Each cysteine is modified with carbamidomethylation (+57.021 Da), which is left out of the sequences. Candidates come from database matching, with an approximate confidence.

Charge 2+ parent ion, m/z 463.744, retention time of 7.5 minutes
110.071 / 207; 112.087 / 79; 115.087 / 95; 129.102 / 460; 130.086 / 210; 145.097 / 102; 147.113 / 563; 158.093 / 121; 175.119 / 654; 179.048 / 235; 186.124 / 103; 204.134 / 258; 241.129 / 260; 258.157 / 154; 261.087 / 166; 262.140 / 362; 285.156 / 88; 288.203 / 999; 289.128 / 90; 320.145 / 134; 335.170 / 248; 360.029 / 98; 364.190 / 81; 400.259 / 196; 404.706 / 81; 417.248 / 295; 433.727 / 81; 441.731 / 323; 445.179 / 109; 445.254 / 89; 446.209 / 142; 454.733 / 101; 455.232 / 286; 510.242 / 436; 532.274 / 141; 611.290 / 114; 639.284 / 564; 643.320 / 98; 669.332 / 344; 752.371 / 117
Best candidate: TRHDEIR
Confidence in the match: 99%
Formula: C37H63N15O13
Monoisotopic mass: 925.4730 Da
Intensity explained: 57%
Bonds covered: 5 of 6
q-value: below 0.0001
Taxon: Homo sapiens
Residues the ladder does not order: T1-R2
Fragment matches: y2 at 288.203 | y1 at 175.119 | b5 at 639.284 | b4 at 510.242 | y5 at 669.332 | y3 at 417.248 | precursor-NH3++ at 455.232 | b2-NH3 at 241.129 | y5++ at 335.170 | imm(H) at 110.071 | b2 at 258.157 | y4 at 532.274 | b5++ at 320.145 | y1-NH3 at 158.093 | b6 at 752.371 | a5 at 611.290 | precursor-H2O++ at 454.733 | y6-NH3++ at 404.706 | imm(R-NH3) at 112.087

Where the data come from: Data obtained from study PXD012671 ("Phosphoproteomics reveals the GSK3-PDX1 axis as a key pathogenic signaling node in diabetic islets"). Species listed for the study: Homo sapiens and Mus musculus. Sample details: material: pancreatic islets. Proteins were digested with trypsin. Spectra from Q Exactive, fragmentation method HCD.